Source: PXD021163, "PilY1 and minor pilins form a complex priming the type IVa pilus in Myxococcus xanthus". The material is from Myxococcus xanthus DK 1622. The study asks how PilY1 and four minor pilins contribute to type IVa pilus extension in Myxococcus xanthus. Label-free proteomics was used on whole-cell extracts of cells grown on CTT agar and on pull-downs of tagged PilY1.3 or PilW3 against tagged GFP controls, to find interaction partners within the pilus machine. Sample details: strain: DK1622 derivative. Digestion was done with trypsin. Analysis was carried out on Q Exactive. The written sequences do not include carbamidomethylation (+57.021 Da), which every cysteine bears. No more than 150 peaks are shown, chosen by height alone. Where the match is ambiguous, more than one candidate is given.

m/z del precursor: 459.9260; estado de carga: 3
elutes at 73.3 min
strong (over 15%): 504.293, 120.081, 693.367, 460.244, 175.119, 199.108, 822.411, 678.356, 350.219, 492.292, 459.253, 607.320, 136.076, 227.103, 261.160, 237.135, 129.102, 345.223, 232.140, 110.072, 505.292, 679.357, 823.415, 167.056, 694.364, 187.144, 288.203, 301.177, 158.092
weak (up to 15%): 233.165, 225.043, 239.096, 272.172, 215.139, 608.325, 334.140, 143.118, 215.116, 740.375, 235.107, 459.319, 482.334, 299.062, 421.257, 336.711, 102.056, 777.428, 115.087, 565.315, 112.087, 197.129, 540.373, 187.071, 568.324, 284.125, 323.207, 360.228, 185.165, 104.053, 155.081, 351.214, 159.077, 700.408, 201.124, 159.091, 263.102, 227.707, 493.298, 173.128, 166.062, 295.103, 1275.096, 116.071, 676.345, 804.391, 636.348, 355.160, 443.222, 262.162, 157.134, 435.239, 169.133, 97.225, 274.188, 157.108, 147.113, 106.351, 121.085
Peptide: VHLPGPVADFIGR
Conf.: 99%
Close rivals: none found
Modified residues: none | Mass error: -0.2 ppm | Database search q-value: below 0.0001 | Source protein: ATPase, AAA family (MXAN_6477, Q1CYC4) | Protein positions: 209-221 | Protein's organism: Myxococcus xanthus | Neutral mass: 1376.756 Da | Stretches of unproven order: V1-H2, P4-G5
Peak annotations:
175.119 y1 +R
232.140 y2 +G
345.223 y3 +I
492.292 y4 +F
607.320 y5 +D
678.356 y6 +A
777.428 y7 +V
237.135 b2 +VH
350.219 b3 +L
504.293 b5 +PG
301.177 b6^2 +P
700.408 b7 +V
157.108 y1-H2O
158.092 y1-NH3
215.116 y2-NH3
155.081 PG internal
159.077 AD-CO internal
169.133 PV-CO internal
187.071 AD internal
197.129 PV internal
233.165 FI-CO internal
235.107 DF-CO internal
261.160 FI internal
263.102 DF internal
334.140 ADF internal
110.072 imm(H)
112.087 imm(R-NH3)
120.081 imm(F)
121.085 imm(F)+i
262.162 FI internal+i
493.298 y4+i
505.292 b5+i
608.325 y5+i
679.357 y6+i